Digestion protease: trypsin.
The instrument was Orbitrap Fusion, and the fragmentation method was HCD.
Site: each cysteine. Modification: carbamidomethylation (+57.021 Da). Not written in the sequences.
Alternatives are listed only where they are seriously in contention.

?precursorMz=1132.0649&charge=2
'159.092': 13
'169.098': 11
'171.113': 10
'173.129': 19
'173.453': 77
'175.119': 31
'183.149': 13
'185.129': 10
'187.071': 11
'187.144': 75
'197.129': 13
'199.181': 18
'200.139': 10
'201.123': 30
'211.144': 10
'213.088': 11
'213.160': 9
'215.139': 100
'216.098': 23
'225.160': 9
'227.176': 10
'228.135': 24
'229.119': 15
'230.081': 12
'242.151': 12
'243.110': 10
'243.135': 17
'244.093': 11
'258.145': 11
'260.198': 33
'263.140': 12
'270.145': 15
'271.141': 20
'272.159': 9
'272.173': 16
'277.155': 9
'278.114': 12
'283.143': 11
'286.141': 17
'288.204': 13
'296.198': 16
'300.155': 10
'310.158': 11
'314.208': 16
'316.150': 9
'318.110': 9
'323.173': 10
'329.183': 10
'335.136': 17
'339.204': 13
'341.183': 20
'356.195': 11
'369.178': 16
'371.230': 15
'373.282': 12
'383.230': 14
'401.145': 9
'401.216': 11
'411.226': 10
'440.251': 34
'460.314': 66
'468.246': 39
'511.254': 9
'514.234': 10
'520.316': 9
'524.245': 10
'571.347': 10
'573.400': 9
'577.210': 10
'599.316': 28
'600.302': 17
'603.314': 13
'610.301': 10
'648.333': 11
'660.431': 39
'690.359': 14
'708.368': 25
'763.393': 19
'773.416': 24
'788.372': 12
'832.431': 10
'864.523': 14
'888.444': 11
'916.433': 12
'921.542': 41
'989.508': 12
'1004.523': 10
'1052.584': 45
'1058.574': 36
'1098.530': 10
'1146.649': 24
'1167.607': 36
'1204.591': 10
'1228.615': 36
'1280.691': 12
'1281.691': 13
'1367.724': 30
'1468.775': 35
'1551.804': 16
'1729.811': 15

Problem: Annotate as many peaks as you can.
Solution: {"260.198": "y2+ +LK", "373.282": "y3+ +L", "460.314": "y4+ +S", "573.400": "y5+ +I", "660.431": "y6+ +S", "864.523": "y8+ +GF", "921.542": "y9+ +G", "1052.584": "y10+ +M", "1167.607": "y11+ +D", "1280.691": "y12+ +L", "1367.724": "y13+ +S", "1468.775": "y14+ +T", "215.139": "b2+ +TL", "314.208": "b3+ +V", "371.230": "b4+ +G", "648.333": "b6+ +NY", "1551.804": "y15-CH4SO+", "197.129": "b2-H2O+", "296.198": "b3-H2O+", "468.246": "b5-NH3+", "187.144": "a2+", "271.141": "int. VGN", "316.150": "int. SLD", "335.136": "int. GNY", "1281.691": "y12+ 13C"}

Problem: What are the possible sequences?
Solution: TLVGNYM(ox)TSLDMGGFSISLLK
How sure: probable, 90%
Close rivals: none in contention

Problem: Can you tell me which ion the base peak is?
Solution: At m/z 215.139: b2+, corresponding to the first 2 residues (TL), charge 1+.

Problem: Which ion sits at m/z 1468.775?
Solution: m/z 1468.775 is assigned as y14+, that is, the last 14 residues (TSLDMGGFSISLLK), charge 1+.